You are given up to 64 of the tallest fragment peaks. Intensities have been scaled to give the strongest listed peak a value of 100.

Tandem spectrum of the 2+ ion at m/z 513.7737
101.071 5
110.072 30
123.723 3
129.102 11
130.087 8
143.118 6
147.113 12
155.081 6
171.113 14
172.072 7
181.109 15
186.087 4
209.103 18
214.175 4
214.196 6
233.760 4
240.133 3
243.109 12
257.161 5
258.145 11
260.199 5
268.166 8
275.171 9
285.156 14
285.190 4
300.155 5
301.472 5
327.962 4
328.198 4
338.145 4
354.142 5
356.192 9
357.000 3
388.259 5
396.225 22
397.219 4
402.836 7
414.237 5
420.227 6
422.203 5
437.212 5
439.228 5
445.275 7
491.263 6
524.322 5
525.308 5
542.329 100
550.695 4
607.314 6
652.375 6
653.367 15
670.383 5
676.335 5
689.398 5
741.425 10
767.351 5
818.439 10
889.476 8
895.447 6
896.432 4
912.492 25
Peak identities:
147.113  y(1)
260.199  y(2)
420.227  y(3)
491.263  y(4)
689.398  y(6)
818.439  y(7)
889.476  y(8)
209.103  b(2)
338.145  b(3)
437.212  b(4)
607.314  b(6)
767.351  b(7)
129.102  y(1)-H2O
130.087  y(1)-NH3
181.109  a(2)
300.155  AEV internal
110.072  imm H
Peptide call: HAEVVAC(+57.02)IK [0.99]
Mods: carbamidomethylation on C7 | Molecular formula: C44H75N13O13S | Calculated monoisotopic mass: 1025.5328 Da | Intensity explained: 28% | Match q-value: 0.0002 | Neutral mass: 1025.533 Da | Order not shown by the fragments: none
Another precursor seems to contribute: IGNAQPGLQK, 2+, precursor 513.29. Ions: b(2) 171.113, y(2) 275.171, b(3) 285.156, b(4) 356.192, y(4) 445.275, y(5) 542.329, y(6) 670.383, y(7) 741.425, y(9) 912.492

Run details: The material is from Sus scrofa domesticus. Enzyme: trypsin. How were the spectra acquired? On Q Exactive HF, using HCD.